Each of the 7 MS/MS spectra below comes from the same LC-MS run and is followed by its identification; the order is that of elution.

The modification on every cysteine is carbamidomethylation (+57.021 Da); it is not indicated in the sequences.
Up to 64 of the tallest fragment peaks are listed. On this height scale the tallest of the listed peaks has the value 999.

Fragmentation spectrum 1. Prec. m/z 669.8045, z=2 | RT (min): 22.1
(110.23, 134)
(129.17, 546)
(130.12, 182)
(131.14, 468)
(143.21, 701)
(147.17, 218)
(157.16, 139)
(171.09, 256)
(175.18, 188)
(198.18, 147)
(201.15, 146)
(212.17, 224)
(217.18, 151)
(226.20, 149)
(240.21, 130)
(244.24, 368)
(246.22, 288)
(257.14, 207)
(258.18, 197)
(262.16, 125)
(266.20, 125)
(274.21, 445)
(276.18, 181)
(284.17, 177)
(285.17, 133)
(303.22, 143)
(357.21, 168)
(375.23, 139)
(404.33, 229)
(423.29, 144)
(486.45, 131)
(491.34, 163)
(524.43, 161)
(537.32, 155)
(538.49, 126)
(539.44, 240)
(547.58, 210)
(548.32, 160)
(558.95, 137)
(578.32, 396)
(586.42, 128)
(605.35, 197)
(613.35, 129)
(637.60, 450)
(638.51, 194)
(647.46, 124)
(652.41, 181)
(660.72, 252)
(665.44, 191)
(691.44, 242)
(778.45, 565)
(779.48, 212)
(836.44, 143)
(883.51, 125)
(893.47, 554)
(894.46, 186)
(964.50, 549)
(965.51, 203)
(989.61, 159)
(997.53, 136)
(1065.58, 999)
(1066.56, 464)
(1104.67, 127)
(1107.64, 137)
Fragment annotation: y1 +K at 147.17, y2 +P at 244.24, y3 +C at 404.33, y4 +S at 491.34, y5 +S at 578.32, y6 +L at 691.44, y7 +S at 778.45, y8 +D at 893.47, y9 +A at 964.50, y10 +T at 1065.58, y11^2 +C at 613.35, b2 +LC at 274.21, b3 +T at 375.23, y1-H2O at 129.17, y2-H2O at 226.20, b3-H2O at 357.21, a2 at 246.22, precursor-H2O^2 at 660.72, y7 13C at 779.48, y8 13C at 894.46, y9 13C at 965.51, y10 13C at 1066.56
Interpretation: LCTADSLSSCPK
Estimated confidence: 0.99
Precursor mass error: -0.8 ppm
Bonds covered: 11 of 11
Source protein: Metalloendopeptidase (A0A913X2Q8)
Measured neutral mass: 1337.594 Da

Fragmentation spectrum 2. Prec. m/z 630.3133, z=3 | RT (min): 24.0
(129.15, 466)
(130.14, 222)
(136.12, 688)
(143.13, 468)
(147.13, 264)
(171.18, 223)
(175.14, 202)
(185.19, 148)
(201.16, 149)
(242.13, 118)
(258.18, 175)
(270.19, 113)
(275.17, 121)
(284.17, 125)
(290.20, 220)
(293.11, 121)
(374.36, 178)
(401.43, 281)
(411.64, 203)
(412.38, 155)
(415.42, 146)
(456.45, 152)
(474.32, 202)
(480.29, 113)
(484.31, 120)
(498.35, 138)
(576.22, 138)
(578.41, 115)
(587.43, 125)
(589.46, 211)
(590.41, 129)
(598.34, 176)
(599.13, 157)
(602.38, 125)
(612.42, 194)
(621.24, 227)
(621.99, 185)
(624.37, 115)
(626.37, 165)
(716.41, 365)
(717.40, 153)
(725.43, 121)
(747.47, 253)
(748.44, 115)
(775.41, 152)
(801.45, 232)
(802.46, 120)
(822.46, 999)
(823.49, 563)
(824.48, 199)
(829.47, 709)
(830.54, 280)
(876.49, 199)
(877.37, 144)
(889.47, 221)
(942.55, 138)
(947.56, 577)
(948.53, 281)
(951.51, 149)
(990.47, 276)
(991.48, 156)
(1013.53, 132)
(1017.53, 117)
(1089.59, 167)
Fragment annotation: y1 +K at 147.13, y5 at 587.43, y6 +C at 747.47, y6^2 at 374.36, y7 +E at 876.49, y8 +A at 947.56, y8^2 at 474.32, b5 at 602.38, b6 +N at 716.41, b7 +I at 829.47, b7^2 at 415.42, b8 +I at 942.55, b9 +A at 1013.53, y1-H2O at 129.15, b9-H2O^2 at 498.35, a7 at 801.45, b6 13C at 717.40, y6 13C at 748.44, y8 13C at 948.53
Interpretation: DNTRDNIIAECNAVRK
Estimated confidence: 0.99
Precursor mass error: -2.1 ppm
Bonds covered: 8 of 15
Source protein: ILEI/PANDER domain-containing protein (A0A913XWV2)
Measured neutral mass: 1887.918 Da

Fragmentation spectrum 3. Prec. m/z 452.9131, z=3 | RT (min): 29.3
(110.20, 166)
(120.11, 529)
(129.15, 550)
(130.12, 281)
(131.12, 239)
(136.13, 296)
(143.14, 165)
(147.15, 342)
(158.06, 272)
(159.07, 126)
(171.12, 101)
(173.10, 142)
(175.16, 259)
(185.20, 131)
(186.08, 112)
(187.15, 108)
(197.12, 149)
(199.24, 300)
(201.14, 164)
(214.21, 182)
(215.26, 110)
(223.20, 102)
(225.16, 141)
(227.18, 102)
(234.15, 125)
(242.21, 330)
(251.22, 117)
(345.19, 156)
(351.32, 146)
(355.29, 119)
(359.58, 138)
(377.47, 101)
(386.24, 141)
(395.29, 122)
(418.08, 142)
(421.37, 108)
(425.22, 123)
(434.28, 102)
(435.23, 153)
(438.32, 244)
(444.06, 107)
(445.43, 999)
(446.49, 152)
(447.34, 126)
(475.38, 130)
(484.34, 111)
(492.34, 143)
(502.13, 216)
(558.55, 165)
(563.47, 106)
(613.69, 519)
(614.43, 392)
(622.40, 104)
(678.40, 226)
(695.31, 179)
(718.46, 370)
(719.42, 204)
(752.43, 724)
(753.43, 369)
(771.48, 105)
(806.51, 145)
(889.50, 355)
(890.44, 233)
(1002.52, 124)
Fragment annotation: y1 +K at 147.15, y3 +GF at 351.32, y4 +S at 438.32, y7 +GAE at 695.31, y8 +G at 752.43, y9 +H at 889.50, y9^2 at 445.43, y10 +L at 1002.52, y10^2 at 502.13, y11^2 +I at 558.55, y12^2 +Q at 622.40, b2 +IQ at 242.21, b3 +I at 355.29, y1-H2O at 129.15, y7-NH3 at 678.40, b2-NH3 at 225.16, a2 at 214.21, imm. H at 110.20, imm. F at 120.11, y8 13C at 753.43, y9 13C at 890.44
Interpretation: IQILHGGAESGFK
Estimated confidence: 0.99
Precursor mass error: -1.7 ppm
Bonds covered: 9 of 12
Source protein: Gelsolin-like domain-containing protein (A0A913WVK9)
Measured neutral mass: 1355.717 Da

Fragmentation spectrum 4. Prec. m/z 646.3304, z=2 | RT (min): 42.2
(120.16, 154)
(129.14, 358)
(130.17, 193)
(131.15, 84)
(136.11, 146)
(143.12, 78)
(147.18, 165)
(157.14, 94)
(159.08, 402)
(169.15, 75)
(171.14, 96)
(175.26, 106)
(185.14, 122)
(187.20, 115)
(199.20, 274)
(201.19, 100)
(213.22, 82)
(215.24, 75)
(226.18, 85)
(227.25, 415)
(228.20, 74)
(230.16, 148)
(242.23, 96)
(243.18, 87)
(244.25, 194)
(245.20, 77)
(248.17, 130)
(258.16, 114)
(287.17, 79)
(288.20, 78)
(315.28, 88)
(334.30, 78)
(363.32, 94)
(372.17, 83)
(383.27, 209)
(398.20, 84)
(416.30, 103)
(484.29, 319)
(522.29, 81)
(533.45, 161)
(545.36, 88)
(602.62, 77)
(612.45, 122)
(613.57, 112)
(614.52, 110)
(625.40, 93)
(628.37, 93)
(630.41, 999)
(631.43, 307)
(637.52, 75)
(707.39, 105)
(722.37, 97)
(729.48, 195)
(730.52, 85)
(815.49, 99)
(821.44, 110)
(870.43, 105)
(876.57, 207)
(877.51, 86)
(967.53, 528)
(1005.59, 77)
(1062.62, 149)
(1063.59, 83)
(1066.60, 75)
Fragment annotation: y1 +K at 147.18, y2 +T at 248.17, y3 +D at 363.32, y5 +GL at 533.45, y6 +P at 630.41, y7 +V at 729.48, y8 +F at 876.57, y9 +E at 1005.59, y10 +G at 1062.62, b2 +TG at 159.08, b3 +A at 230.16, b4 +G at 287.17, b5 +E at 416.30, y1-H2O at 129.14, b5-H2O at 398.20, b6-H2O at 545.36, precursor-H2O^2 at 637.52, imm. F at 120.16, y6 13C at 631.43, y7 13C at 730.52, y8 13C at 877.51, y10 13C at 1063.59
Interpretation: TGAGEFVPGLDTK
Estimated confidence: 0.99
Precursor mass error: +0.5 ppm
Bonds covered: 10 of 12
Measured neutral mass: 1290.646 Da

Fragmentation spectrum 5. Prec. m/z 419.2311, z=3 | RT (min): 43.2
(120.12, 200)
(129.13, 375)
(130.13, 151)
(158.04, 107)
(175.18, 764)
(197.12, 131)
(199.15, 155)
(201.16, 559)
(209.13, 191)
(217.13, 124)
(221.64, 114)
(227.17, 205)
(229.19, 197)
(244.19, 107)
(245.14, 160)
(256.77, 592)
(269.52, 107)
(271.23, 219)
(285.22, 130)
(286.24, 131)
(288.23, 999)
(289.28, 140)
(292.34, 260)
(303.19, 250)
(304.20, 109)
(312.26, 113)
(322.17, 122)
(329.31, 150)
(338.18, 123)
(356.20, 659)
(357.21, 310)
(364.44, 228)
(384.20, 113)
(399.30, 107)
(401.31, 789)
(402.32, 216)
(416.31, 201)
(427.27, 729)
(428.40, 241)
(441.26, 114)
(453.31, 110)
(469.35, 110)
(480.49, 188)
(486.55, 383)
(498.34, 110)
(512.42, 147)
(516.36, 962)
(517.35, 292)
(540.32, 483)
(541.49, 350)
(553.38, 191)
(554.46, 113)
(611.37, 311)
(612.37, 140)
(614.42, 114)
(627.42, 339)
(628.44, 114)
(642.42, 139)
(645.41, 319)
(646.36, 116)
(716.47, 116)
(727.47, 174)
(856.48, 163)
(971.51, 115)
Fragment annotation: y1 +R at 175.18, y2 +L at 288.23, y3 +I at 401.31, y4 +D at 516.36, y5 +E at 645.41, y6 +A at 716.47, b3 +AFH at 356.20, b4 +A at 427.27, b5 +L at 540.32, b6 +A at 611.37, y4-H2O at 498.34, b3-H2O at 338.18, b2-H2O or y3^2 at 201.16, imm. F at 120.12, y3 13C at 402.32, y4 13C at 517.35, b6 13C at 612.37, y5 13C at 646.36
Interpretation: AFHALAEDILR
Estimated confidence: 0.99
Precursor mass error: -0.5 ppm
Bonds covered: 8 of 10
Source protein: Ras-related protein Rab-10 (A0A913XR21)
Measured neutral mass: 1254.671 Da

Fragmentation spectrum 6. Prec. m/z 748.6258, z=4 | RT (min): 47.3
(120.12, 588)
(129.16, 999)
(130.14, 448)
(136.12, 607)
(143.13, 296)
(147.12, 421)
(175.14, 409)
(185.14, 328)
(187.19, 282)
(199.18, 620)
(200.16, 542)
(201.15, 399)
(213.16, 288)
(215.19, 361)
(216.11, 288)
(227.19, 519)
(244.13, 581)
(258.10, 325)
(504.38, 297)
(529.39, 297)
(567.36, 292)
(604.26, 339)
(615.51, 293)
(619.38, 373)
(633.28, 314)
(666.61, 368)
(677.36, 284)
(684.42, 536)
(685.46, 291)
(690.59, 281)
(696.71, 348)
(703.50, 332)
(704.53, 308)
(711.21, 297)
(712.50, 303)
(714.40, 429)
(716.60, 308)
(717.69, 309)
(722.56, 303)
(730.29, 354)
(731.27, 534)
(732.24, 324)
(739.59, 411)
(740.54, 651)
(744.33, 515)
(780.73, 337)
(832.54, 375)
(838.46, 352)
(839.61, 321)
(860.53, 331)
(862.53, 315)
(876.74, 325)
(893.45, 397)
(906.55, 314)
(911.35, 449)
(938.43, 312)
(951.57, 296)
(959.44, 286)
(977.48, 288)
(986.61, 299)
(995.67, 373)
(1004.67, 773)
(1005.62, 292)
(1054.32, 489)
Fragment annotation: y1 +R at 175.14, y5 at 633.28, y7 +DN at 862.53, y8 +D at 977.48, y18^2 at 1004.67, y19^2 +V at 1054.32, y23^3 at 832.54, b2 +IL at 227.19, b18^2 at 893.45, y8-H2O at 959.44, a2 at 199.18, precursor-H2O^4 at 744.33
Interpretation: ILAQATSSLVSGIKSEAETQDDNDSQKR
Estimated confidence: 0.90
Precursor mass error: -1.7 ppm
Bonds covered: 9 of 27
Source protein: Talin (A0A913YQ65)
Measured neutral mass: 2990.474 Da

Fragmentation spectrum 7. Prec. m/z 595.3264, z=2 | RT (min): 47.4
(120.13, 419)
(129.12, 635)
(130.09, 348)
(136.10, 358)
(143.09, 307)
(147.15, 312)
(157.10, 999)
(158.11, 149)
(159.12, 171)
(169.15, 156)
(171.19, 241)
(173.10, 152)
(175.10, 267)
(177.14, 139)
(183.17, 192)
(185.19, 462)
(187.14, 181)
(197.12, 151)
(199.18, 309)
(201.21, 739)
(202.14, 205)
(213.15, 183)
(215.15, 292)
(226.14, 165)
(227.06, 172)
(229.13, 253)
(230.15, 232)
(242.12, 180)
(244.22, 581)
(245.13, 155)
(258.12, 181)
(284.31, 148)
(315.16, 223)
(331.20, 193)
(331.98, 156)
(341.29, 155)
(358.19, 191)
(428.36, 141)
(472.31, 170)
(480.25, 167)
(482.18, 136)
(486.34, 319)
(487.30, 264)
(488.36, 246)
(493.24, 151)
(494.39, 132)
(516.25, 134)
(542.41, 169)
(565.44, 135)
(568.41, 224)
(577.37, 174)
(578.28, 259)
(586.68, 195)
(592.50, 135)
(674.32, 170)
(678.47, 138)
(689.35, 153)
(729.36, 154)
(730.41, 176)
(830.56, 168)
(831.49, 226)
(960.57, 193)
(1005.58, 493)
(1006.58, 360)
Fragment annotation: y1 +K at 147.15, y3 +AP at 315.16, y4 +I at 428.36, y9 at 1005.58, b2 +AI at 185.19, b5 +SDE at 516.25, y1-H2O at 129.12, y2-H2O at 226.14, a2 at 157.10, y2 or a3 at 244.22, imm. F at 120.13, y9 13C at 1006.58
Interpretation: AISDEFVIAPK
Estimated confidence: 0.99
Precursor mass error: -0.7 ppm
Bonds covered: 5 of 10
Measured neutral mass: 1188.638 Da

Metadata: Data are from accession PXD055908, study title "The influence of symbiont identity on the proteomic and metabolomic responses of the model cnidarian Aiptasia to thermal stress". The origin of the sample is Exaiptasia diaphana. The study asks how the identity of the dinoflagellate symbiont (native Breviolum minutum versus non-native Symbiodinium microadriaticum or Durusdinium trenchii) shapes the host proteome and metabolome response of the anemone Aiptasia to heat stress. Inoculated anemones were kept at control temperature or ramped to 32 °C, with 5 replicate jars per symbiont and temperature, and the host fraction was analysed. Conditions of this sample: material: host tissue fraction (symbionts removed). Enzymatic digestion was performed using trypsin. Instrument used: Orbitrap Fusion Lumos. Fragmentation used: HCD. Fragment masses are of low resolution, good to about 0.5 m/z.